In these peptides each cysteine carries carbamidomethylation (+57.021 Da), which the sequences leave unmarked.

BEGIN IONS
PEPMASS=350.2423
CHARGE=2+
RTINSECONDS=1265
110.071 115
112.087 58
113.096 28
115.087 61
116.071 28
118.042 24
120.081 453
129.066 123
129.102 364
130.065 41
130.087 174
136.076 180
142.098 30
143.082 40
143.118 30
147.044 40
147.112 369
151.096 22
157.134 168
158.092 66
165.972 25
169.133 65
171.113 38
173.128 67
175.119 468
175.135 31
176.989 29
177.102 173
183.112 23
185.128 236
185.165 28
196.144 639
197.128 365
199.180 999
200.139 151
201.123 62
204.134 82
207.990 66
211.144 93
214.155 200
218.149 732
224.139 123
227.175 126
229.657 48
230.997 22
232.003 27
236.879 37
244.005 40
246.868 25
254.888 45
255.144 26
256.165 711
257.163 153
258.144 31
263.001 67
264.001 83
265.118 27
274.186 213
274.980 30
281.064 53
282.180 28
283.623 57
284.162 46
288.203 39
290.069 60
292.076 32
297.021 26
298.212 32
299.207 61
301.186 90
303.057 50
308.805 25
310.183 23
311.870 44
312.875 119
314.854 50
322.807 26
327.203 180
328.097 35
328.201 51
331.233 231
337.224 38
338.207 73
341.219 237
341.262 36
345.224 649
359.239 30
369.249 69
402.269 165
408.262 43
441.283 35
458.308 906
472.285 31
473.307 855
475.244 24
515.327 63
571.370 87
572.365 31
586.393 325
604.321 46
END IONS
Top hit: LLAALAK (likely); else IIAAIAK (long shot)
Mass alone cannot separate the I and L versions.
Ions assigned, assuming the first:
129.10	y1-H2O
130.09	y1-NH3
147.11	y1
199.18	a2
200.14	y2-H2O
201.12	y2-NH3
218.15	y2
227.18	b2
256.17	internal LAA
298.21	b3
327.20	internal AALA
331.23	y3
369.25	b4
402.27	y4
473.31	y5
586.39	y6

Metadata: Digest: trypsin. Spectra from Q Exactive, fragmentation method HCD.